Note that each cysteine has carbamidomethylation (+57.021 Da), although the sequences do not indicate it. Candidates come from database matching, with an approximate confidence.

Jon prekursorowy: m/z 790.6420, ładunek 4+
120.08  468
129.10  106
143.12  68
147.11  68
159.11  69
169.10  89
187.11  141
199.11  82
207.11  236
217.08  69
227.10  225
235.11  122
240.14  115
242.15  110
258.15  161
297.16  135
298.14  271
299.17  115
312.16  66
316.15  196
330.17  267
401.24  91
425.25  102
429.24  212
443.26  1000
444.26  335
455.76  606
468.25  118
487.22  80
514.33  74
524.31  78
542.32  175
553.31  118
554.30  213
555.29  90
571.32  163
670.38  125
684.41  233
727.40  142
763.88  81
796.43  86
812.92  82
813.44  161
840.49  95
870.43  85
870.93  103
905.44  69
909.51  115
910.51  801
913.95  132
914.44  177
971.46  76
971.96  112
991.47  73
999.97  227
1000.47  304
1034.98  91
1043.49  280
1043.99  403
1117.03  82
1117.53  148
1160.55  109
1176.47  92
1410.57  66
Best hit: VSELLQGLSFSGDSDVEKDNEPEIQPAQK 99%
Mods: none; Intensity explained: 90%; Protein match: PiggyBac transposable element-derived protein 1 (PGBD1, Q96JS3); Position in protein: 350-378; Taxon: Homo sapiens; Neutral mass: 3158.539 Da
Assignments: 443.26 (y4+), 910.51 (y8+), 455.76 (y8++), 120.08 (imm F), 1043.99 (y19++ M+1), 1000.47 (y18++ M+1), 1043.49 (y19++), 298.14 (b3-H2O+), 330.17 (int SEL), 207.11 (int SF-CO), 684.41 (y6+), 999.97 (y18++), 227.10 (int EP), 554.30 (y5-NH3+), 429.24 (b4+), 316.15 (b3+), 914.44 (y16++ M+1), 542.32 (b5+), 571.32 (y5+), 813.44 (y7+), 258.15 (y2-NH3+), 1117.53 (y20++ M+1), 727.40 (b7+), 187.11 (b2+), 297.16 (int QPA), 913.95 (y16++), 670.38 (b6+), 235.11 (int SF), 468.25 (int PEIQ), 909.51 (b9-H2O+), 299.17 (int LQG), 971.96 (y17++ M+1), 242.15 (int LQ), 1160.55 (y21++), 129.10 (y1-H2O+), 870.93 (y15++ M+1), 840.49 (b8+), 401.24 (a4+), 1034.98 (y19-NH3++), 169.10 (b2-H2O+), 796.43 (y7-NH3+), 870.43 (y15++), 1117.03 (y20++), 812.92 (y14++), 199.11 (int EP-CO), 487.22 (int EKDN), 524.31 (b5-H2O+), 971.46 (y17++), 514.33 (a5+), 991.47 (y18-NH3++), 905.44 (y16-NH3++), 159.11 (a2+), 217.08 (int SE), 147.11 (y1+), 312.16 (int SEL-H2O)

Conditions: The sample comes from Homo sapiens. Peptides were produced with trypsin as the protease. The method of fragmentation was HCD.